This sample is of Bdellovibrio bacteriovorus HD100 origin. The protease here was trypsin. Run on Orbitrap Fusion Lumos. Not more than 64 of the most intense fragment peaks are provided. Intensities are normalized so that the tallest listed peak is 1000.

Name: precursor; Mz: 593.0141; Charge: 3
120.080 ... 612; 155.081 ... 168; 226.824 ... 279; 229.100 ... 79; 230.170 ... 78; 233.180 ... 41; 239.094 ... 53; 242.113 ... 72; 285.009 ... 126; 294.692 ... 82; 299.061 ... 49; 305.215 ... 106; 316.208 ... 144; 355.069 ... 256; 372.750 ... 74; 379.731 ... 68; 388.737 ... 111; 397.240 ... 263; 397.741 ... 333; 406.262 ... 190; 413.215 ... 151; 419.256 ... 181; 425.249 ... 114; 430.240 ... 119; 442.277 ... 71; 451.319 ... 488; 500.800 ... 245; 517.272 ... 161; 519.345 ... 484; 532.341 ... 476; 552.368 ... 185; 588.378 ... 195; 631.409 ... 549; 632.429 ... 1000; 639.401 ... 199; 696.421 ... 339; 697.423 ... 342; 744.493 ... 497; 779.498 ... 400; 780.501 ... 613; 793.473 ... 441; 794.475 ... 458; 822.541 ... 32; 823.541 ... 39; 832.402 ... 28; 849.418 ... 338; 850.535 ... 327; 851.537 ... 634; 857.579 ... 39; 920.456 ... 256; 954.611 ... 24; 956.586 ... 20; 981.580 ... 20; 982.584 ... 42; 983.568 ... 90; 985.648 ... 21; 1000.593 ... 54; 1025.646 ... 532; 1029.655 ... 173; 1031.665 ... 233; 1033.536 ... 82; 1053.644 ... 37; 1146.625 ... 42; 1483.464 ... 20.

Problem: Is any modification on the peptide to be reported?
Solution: Yes. The peptide carries the following: a TMTpro tag on the N-terminus.

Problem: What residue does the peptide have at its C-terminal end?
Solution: R, that is, arginine.

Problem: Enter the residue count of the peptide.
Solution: It has 14 residues.

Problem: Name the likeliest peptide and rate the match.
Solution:
1. (+304.21)-NIVLLAGFQSPGTR - confident, 99%

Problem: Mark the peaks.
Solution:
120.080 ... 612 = immonium F; 155.081 ... 168 = ?; 226.824 ... 279 = ?; 229.100 ... 79 = ?; 230.170 ... 78 = ?; 233.180 ... 41 = ?; 239.094 ... 53 = ?; 242.113 ... 72 = internal SPG; 285.009 ... 126 = ?; 294.692 ... 82 = ?; 299.061 ... 49 = ?; 305.215 ... 106 = intact tag; 316.208 ... 144 = ?; 355.069 ... 256 = ?; 372.750 ... 74 = ?; 379.731 ... 68 = ?; 388.737 ... 111 = ?; 397.240 ... 263 = ?; 397.741 ... 333 = ?; 406.262 ... 190 = ?; 413.215 ... 151 = y4-NH3; 419.256 ... 181 = b1; 425.249 ... 114 = ?; 430.240 ... 119 = y4; 442.277 ... 71 = ?; 451.319 ... 488 = ?; 500.800 ... 245 = ?; 517.272 ... 161 = y5; 519.345 ... 484 = ?; 532.341 ... 476 = b2; 552.368 ... 185 = ?; 588.378 ... 195 = ?; 631.409 ... 549 = b3; 632.429 ... 1000 = ?; 639.401 ... 199 = ?; 696.421 ... 339 = ?; 697.423 ... 342 = ?; 744.493 ... 497 = b4; 779.498 ... 400 = ?; 780.501 ... 613 = ?; 793.473 ... 441 = ?; 794.475 ... 458 = ?; 822.541 ... 32 = ?; 823.541 ... 39 = ?; 832.402 ... 28 = ?; 849.418 ... 338 = y8; 850.535 ... 327 = ?; 851.537 ... 634 = ?; 857.579 ... 39 = b5; 920.456 ... 256 = y9; 954.611 ... 24 = ?; 956.586 ... 20 = ?; 981.580 ... 20 = ?; 982.584 ... 42 = ?; 983.568 ... 90 = ?; 985.648 ... 21 = ?; 1000.593 ... 54 = ?; 1025.646 ... 532 = ?; 1029.655 ... 173 = ?; 1031.665 ... 233 = ?; 1033.536 ... 82 = y10; 1053.644 ... 37 = ?; 1146.625 ... 42 = y11; 1483.464 ... 20 = ?.
Likely co-fragmented peptide: (+304.21)-TLIFAMPGSTK(+304.21) (3+, m/z 592.02): 451.32: y1; 519.35: b2; 552.37: y2; 632.43: b3; 639.40: y3; 696.42: y4; 779.50: b4; 793.47: y5; 850.54: b5; 981.58: b6